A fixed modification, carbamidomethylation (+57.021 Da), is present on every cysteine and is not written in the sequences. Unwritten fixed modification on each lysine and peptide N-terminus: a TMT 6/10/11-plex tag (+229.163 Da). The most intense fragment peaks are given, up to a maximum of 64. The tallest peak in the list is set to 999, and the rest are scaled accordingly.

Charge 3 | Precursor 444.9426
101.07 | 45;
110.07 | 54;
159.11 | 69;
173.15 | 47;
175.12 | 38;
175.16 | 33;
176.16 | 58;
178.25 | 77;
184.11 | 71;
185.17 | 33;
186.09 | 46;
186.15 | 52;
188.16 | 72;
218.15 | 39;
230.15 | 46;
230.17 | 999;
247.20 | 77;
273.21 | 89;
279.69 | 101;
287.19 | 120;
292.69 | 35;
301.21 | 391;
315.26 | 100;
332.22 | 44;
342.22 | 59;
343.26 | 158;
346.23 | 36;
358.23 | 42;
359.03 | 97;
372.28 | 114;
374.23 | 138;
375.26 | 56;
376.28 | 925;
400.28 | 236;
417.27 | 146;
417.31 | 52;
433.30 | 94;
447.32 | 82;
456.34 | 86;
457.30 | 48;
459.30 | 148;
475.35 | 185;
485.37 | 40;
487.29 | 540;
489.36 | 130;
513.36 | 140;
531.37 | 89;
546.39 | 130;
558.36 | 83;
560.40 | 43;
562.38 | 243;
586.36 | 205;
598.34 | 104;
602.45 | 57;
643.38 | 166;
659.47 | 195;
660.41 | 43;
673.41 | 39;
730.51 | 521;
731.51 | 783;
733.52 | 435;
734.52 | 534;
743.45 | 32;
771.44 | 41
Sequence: AWVGQSVK - near certain
PTMs: only the fixed ones
Chemical formula: C56[13C]8H103N13[15N]2O15
Matched intensity: 41%
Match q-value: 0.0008
Protein match: Deoxyribose-phosphate aldolase (deoC, B8FUK9)
Location: 176-183
Stretches of unproven order: none
Ions assigned:
101.07 | 45 imm Q;
110.07 | 54 ?;
159.11 | 69 ?;
173.15 | 47 ?;
175.12 | 38 ?;
175.16 | 33 ?;
176.16 | 58 ?;
178.25 | 77 ?;
184.11 | 71 ?;
185.17 | 33 ?;
186.09 | 46 ?;
186.15 | 52 ?;
188.16 | 72 ?;
218.15 | 39 ?;
230.15 | 46 ?;
230.17 | 999 whole tag;
247.20 | 77 ?;
273.21 | 89 a1;
279.69 | 101 ?;
287.19 | 120 ?;
292.69 | 35 ?;
301.21 | 391 b1;
315.26 | 100 ?;
332.22 | 44 ?;
342.22 | 59 ?;
343.26 | 158 ?;
346.23 | 36 ?;
358.23 | 42 ?;
359.03 | 97 ?;
372.28 | 114 ?;
374.23 | 138 ?;
375.26 | 56 ?;
376.28 | 925 y1;
400.28 | 236 ?;
417.27 | 146 ?;
417.31 | 52 ?;
433.30 | 94 ?;
447.32 | 82 ?;
456.34 | 86 ?;
457.30 | 48 ?;
459.30 | 148 a2;
475.35 | 185 y2;
485.37 | 40 ?;
487.29 | 540 b2;
489.36 | 130 ?;
513.36 | 140 ?;
531.37 | 89 ?;
546.39 | 130 ?;
558.36 | 83 a3;
560.40 | 43 ?;
562.38 | 243 y3;
586.36 | 205 b3;
598.34 | 104 ?;
602.45 | 57 ?;
643.38 | 166 b4;
659.47 | 195 ?;
660.41 | 43 ?;
673.41 | 39 y4-17;
730.51 | 521 ?;
731.51 | 783 ?;
733.52 | 435 ?;
734.52 | 534 ?;
743.45 | 32 a5;
771.44 | 41 b5

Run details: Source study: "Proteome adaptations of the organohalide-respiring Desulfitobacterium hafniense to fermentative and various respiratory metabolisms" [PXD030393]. This one is from Desulfitobacterium hafniense DCB-2. Proteins were proteolysed with trypsin. The peptide ions were fragmented by HCD; the mass spectrometer was Orbitrap Fusion Lumos.